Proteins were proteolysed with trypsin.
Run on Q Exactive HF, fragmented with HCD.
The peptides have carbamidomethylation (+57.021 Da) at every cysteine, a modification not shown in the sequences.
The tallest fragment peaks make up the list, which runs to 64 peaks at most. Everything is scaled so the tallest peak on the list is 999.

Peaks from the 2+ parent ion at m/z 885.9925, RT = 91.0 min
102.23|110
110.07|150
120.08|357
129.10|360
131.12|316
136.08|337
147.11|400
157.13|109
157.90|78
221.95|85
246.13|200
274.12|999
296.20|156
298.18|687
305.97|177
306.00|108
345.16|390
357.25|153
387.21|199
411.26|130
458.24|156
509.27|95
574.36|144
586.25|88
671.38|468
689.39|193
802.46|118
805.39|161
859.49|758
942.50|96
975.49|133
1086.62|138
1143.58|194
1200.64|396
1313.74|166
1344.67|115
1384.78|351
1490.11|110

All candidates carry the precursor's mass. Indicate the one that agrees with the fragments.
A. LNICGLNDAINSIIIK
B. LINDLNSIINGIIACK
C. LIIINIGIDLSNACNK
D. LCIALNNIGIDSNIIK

LCIALNNIGIDSNIIK, choice D.

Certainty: 0.99
Peak annotations: y1 +K at 147.11, y5 at 574.36, y6 +D at 689.39, y7 +I at 802.46, y8 +G at 859.49, y10 +NI at 1086.62, y12 +LN at 1313.74, y13 +A at 1384.78, b2 +LC at 274.12, b3 +I at 387.21, b4 +A at 458.24, y1-H2O at 129.10, y6-H2O at 671.38, a2 at 246.13, int CIA at 345.16